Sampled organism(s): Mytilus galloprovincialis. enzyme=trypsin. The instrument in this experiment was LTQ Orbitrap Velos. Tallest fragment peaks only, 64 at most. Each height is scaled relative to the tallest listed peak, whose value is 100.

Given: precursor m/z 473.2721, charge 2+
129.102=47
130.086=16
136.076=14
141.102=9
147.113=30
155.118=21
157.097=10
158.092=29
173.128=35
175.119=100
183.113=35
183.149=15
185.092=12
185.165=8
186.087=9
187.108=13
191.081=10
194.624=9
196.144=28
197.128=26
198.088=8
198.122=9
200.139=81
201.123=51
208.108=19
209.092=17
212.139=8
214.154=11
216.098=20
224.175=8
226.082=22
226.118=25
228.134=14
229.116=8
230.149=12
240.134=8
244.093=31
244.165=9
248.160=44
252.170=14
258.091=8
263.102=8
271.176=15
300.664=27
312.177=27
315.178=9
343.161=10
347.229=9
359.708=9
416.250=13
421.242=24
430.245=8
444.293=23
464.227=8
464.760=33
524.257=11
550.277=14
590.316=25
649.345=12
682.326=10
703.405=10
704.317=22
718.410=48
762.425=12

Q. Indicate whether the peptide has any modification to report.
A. No, nothing to report.

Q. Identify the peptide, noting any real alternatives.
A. NLKNEVTK [0.98]

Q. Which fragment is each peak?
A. 129.102 -> y1-H2O+ | 130.086 -> y1-NH3+ | 147.113 -> y1+ | 200.139 -> a2+ | 228.134 -> b2+ | 230.149 -> y2-H2O+ | 248.160 -> y2+ | 343.161 -> NEV internal | 347.229 -> y3+ | 359.708 -> y6++ | 416.250 -> y7++ | 464.760 -> precursor-NH3++ | 590.316 -> y5+ | 718.410 -> y6+

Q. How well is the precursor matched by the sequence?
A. The calculated m/z is 473.2718, so the error is +0.6 ppm.

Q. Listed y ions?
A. y1, y2, y3, y5, y6 and y7.